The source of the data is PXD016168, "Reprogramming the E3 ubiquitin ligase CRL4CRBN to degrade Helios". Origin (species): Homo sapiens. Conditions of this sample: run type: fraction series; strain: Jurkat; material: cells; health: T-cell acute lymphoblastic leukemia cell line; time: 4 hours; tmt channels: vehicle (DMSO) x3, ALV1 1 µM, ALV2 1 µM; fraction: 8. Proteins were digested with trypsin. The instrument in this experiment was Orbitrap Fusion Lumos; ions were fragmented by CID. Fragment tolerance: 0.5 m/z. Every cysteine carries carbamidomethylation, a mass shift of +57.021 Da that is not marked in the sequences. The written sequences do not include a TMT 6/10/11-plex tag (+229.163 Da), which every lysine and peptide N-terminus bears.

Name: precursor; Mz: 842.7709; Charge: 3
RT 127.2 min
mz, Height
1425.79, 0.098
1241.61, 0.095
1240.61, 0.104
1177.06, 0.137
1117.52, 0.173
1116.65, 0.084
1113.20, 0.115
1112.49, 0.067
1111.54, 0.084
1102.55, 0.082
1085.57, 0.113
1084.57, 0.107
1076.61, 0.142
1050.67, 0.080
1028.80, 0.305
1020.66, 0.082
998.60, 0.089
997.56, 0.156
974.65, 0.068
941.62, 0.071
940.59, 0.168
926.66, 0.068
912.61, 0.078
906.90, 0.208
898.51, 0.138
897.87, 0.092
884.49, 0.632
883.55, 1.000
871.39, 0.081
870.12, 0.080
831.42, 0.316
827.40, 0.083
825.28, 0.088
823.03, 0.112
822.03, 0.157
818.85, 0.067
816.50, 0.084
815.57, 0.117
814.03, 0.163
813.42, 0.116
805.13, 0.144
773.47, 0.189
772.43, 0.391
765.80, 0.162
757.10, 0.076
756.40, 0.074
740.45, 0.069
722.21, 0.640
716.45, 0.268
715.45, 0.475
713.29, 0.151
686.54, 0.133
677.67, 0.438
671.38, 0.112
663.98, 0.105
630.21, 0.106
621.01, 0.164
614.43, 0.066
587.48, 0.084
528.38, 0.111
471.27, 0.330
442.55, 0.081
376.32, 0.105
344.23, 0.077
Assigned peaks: b1 = 344.23, y9++ = 442.55, y5 = 471.27, b3 = 528.38, b12++ = 686.54, y7 = 715.45, y7 isotope = 716.45, b13++ = 722.21, b14-H2O++ = 756.40, b5 = 772.43, b5 isotope = 773.47, b15-H2O++ = 813.42, y9 = 883.55, y9 isotope = 884.49, a7 = 912.61, b7 = 940.59, b7 isotope = 941.62, y10 = 997.56, y10 isotope = 998.60, b19++ = 1028.80, y11 = 1084.57, b11-H2O = 1240.61, b13-NH3 = 1425.79
Plausible peptides:
* NPSPFPASSGSLASNPAPFPAGAR | 90%
Molecular formula: C110[13C]4H173N30[15N]O34 | Error: +1.7 ppm | Intensity explained: 53% | Bond coverage: 10 of 23 | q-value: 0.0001 | Organism: Homo sapiens | Observed mass: 2525.291 Da